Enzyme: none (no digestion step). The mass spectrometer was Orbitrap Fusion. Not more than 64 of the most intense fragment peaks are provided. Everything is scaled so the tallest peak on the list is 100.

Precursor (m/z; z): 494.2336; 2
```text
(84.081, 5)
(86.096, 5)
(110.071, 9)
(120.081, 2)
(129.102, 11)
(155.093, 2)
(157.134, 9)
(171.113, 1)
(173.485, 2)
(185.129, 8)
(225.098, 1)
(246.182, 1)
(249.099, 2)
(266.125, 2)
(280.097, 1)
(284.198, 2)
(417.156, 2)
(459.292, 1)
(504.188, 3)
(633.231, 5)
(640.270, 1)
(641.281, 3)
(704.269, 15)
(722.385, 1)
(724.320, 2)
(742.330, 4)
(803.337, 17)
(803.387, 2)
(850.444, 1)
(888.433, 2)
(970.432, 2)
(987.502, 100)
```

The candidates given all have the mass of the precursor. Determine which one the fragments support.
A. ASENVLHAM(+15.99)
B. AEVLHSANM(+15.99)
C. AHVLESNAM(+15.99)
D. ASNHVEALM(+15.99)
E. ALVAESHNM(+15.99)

E.

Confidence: very strong
Ions assigned:
L/I immonium 86.096
H immonium 110.071
a2 157.134
b2 185.129
y2 280.097
b3 284.198
y3 417.156
y4 504.188
y5 633.231
y6-64 640.270
y6 704.269
y7 803.337
Looks chimeric with: HQNGGFTKV, 2+, precursor 494.26. Ions: y2 246.182, b2 266.125, b6 641.281, y7 722.385, b7 742.330, y8 850.444